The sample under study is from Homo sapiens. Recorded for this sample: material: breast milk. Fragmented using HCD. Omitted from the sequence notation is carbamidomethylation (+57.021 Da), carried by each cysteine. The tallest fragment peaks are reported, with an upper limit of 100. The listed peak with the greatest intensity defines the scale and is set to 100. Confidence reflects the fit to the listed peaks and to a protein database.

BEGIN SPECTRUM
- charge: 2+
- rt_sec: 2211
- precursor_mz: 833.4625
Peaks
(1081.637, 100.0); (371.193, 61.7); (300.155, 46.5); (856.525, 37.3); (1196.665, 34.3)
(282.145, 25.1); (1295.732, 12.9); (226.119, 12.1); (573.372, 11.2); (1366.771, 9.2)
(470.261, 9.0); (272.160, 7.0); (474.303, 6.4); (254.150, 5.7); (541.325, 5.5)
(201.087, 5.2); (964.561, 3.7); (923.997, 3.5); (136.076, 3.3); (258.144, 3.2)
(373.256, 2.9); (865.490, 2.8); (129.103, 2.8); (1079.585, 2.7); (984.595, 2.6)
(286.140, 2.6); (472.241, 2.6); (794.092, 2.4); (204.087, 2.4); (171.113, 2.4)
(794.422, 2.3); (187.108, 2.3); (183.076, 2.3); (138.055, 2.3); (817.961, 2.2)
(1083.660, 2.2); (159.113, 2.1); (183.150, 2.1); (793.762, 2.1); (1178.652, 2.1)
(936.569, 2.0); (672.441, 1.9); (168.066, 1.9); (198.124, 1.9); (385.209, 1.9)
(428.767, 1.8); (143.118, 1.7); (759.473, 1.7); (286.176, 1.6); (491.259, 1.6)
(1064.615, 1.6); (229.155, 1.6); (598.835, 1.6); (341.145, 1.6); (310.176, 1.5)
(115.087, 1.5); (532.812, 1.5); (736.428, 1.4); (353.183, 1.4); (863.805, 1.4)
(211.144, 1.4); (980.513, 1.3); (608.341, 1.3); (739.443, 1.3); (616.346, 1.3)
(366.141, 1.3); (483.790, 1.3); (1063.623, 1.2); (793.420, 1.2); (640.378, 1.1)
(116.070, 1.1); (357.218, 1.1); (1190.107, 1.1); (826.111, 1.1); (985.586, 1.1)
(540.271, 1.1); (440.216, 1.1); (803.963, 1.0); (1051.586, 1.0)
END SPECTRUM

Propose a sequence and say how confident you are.
[Acetyl]-ASVAVDPQPSVVTRVV
Certainty: 0.99
Close rivals: none

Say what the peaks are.
143.118 [VA-CO internal] | 159.113 [SV-CO internal] | 171.113 [VA internal] | 183.076 [b2-H2O] | 187.108 [SV internal] | 198.124 [PQ-CO internal] | 201.087 [b2] | 226.119 [PQ internal] | 258.144 [SVA internal] | 272.160 [a3] | 282.145 [b3-H2O] | 286.140 [AVD internal] | 286.176 [SVV internal] | 300.155 [b3] | 341.145 [DPQ internal] | 353.183 [b4-H2O] | 371.193 [b4] | 373.256 [y3] | 385.209 [VAVD internal] | 428.767 [y8++] | 440.216 [VDPQ internal] | 470.261 [b5] | 474.303 [y4] | 483.790 [y9-H2O++] | 532.812 [y10-NH3++] | 541.325 [y10++] | 573.372 [y5] | 598.835 [y11++] | 608.341 [PQPSVV internal] | 640.378 [PSVVTR internal] | 672.441 [y6] | 759.473 [y7] | 856.525 [y8] | 1063.623 [y10-H2O] | 1064.615 [y10-NH3] | 1081.637 [y10] | 1178.652 [y11-H2O] | 1196.665 [y11] | 1295.732 [y12] | 1366.771 [y13]

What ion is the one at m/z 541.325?
Ion y10++ is the peak at m/z 541.325: the last 10 residues (PQPSVVTRVV), charge 2+.

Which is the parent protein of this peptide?
Perilipin-2 (PLIN2, Q99541), residues 2 to 17.